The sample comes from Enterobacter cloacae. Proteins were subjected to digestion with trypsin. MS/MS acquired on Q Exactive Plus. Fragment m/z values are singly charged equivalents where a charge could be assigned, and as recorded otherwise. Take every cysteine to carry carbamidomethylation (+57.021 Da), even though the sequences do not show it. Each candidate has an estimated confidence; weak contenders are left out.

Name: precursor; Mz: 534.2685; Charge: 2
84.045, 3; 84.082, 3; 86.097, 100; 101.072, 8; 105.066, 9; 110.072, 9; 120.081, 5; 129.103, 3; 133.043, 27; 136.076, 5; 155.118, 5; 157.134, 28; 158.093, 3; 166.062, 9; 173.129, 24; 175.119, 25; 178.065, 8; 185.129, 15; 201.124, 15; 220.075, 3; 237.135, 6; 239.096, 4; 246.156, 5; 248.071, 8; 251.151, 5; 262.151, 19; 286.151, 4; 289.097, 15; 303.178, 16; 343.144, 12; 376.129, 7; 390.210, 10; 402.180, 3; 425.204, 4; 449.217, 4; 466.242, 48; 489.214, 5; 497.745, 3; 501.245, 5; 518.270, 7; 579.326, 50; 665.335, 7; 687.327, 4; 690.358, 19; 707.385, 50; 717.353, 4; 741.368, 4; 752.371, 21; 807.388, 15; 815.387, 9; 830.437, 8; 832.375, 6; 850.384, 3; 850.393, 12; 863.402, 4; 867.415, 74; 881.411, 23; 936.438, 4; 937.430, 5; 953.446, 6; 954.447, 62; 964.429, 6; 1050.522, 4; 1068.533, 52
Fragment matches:
y1	175.119
y2	303.178
y3	466.242
y4	579.326
y5	707.385
y6	867.415
y7	954.447
b2	201.124
b4	489.214
y1-NH3	158.093
y2-NH3	286.151
y3-NH3	449.217
y5-NH3	690.358
y6-NH3	850.384
y7-H2O	936.438
y7-NH3	937.430
b3-H2O	343.144
a2	173.129
SC-CO internal	220.075
SC internal	248.071
CQ internal	289.097
SCQ internal	376.129
CQL internal	402.180
immonium Q-NH3	84.045
immonium L/I	86.097
immonium Q	101.072
immonium C(cam)	133.043
immonium Y	136.076
Suggested sequence: LSCQLYQR, 99%
Elemental formula: C45H74N14O14S; Error: -0.5 ppm; Matched intensity: 63%; Bond coverage: 7 of 7; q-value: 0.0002; Protein match: Thymidylate synthase (thyA, A0ABD0BTV1); Protein positions: 159-166; Organism: Enterobacter cloacae; Observed mass: 1066.522 Da; Order taken from the database: none